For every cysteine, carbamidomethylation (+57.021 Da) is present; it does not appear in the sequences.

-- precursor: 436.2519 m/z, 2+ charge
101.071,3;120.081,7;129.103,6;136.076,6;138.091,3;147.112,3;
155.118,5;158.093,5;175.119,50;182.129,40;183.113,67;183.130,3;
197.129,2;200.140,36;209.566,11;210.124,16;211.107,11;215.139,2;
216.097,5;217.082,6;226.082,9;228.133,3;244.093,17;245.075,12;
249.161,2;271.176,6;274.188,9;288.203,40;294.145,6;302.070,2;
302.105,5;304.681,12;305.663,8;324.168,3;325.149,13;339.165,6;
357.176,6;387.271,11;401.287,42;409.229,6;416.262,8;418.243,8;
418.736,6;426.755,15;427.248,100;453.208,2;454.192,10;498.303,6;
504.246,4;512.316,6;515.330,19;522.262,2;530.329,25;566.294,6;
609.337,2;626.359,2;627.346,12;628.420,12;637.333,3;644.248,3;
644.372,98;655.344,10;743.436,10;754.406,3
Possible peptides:
1. QVNELLR 0.65
2. QVNEILR 0.35
The sequence fits with Ile and with Leu.
Peak annotations, assuming the first:
175.119: y1
288.203: y2
401.287: y3
530.329: y4
644.372: y5
743.436: y6
228.133: b2
158.093: y1-NH3
271.176: y2-NH3
512.316: y4-H2O
626.359: y5-H2O
627.346: y5-NH3
210.124: b2-H2O
211.107: b2-NH3
324.168: b3-H2O
325.149: b3-NH3
453.208: b4-H2O
454.192: b4-NH3
566.294: b5-H2O
101.071: a1
200.140: a2
427.248: precursor-H2O^2+
216.097: int NE-CO
226.082: int NE-H2O
244.093: int NE
339.165: int NEL-H2O
357.176: int NEL

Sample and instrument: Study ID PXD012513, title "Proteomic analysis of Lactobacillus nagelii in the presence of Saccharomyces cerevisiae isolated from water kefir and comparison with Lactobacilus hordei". Sample conditions: organism: Liquorilactobacillus hordei; strain: TMW 1.1822; material: whole culture cells; treatment: none (single culture); time: 10 hour; medium: water kefir medium. The peptides result from digestion with trypsin. MS/MS on Q Exactive HF, fragmentation by HCD.